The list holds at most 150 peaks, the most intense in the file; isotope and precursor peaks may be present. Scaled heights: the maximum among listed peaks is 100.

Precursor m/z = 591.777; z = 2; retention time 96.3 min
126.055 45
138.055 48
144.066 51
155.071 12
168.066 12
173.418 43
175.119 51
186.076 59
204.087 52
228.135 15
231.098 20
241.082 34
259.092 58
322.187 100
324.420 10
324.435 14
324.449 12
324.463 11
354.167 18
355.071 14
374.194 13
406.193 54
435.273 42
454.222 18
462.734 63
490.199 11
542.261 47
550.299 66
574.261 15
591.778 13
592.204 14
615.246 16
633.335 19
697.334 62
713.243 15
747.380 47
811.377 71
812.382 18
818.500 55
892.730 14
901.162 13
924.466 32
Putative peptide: EELNM(+15.99)DLFR
Assignment confidence: 99%
Modifications: oxidation on M5 | Molecular formula: C50H79N13O18S | Explained intensity: 60% | Cleavages seen: 7 of 8 | Protein: Endoplasmic reticulum chaperone BiP (HSPA5, P11021) | Protein's organism: Homo sapiens | Precursor neutral mass: 1181.539 Da | Residues whose order the peaks leave open: none
Marked peaks:
m/z 175.12: y1
m/z 322.19: y2
m/z 435.27: y3
m/z 550.30: y4
m/z 697.33: y5
m/z 811.38: y6
m/z 406.19: y6^2
m/z 924.47: y7
m/z 462.73: y7^2
m/z 259.09: b2
m/z 633.34: y5-CH4SO
m/z 747.38: y6-CH4SO
m/z 374.19: y6-CH4SO^2
m/z 454.22: y7-NH3^2
m/z 241.08: b2-H2O
m/z 354.17: b3-H2O
m/z 615.25: b5-H2O
m/z 231.10: a2
m/z 591.78: precursor^2
m/z 228.14: internal LN
m/z 490.20: internal LNM(+15.99)D
m/z 812.38: y6 isotope

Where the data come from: Sample origin: Homo sapiens. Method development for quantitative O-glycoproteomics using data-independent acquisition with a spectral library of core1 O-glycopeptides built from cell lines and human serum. Proteins were subjected to digestion with trypsin. The peptide ions were fragmented by HCD; the mass spectrometer was Orbitrap Fusion.